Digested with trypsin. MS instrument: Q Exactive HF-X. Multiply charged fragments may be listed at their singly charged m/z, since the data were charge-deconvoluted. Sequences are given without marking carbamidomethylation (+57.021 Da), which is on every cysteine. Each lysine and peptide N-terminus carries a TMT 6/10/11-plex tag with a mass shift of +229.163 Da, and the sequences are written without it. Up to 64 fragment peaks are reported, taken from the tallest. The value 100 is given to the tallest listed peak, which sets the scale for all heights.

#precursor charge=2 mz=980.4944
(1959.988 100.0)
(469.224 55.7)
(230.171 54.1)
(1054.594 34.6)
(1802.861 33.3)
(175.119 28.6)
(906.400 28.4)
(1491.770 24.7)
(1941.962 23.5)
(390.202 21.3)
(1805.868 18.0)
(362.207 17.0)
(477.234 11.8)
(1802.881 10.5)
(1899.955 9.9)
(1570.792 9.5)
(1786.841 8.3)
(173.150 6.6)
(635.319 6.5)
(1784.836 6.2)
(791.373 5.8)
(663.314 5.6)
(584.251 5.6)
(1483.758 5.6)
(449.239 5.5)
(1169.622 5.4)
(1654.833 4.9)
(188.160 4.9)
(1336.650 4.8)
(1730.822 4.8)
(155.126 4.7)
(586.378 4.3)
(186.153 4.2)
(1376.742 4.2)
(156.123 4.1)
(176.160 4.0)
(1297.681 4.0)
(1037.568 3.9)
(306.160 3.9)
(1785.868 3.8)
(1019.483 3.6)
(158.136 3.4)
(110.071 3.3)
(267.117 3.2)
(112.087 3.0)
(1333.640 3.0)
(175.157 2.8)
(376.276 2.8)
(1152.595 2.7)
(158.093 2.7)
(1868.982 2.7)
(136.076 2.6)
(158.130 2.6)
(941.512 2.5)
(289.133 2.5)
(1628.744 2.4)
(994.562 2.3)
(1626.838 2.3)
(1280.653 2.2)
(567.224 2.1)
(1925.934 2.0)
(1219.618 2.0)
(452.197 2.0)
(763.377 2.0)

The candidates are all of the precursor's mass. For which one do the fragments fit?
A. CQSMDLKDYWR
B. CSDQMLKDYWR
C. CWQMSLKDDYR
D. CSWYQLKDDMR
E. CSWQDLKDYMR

E, peptide CSWQDLKDYMR. b and y ions matched to peaks: 4 for A, 6 for B, 4 for C, 10 for D and 20 for E.

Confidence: confident
Identified fragments: 175.119 y(1); 306.160 y(2); 469.224 y(3); 584.251 y(4); 941.512 y(5); 1054.594 y(6); 1169.622 y(7); 1297.681 y(8); 1483.758 y(9); 1570.792 y(10); 390.202 b(1); 477.234 b(2); 663.314 b(3); 791.373 b(4); 906.400 b(5); 1019.483 b(6); 1376.742 b(7); 1491.770 b(8); 1654.833 b(9); 1785.868 b(10); 158.093 y(1)-NH3; 289.133 y(2)-NH3; 452.197 y(3)-NH3; 567.224 y(4)-NH3; 1037.568 y(6)-NH3; 1152.595 y(7)-NH3; 1280.653 y(8)-NH3; 362.207 a(1); 449.239 a(2); 635.319 a(3); 763.377 a(4); 1626.838 a(9); 1959.988 parent; 586.378 DLK internal; 112.087 immonium R-NH3; 136.076 immonium Y; 230.171 whole tag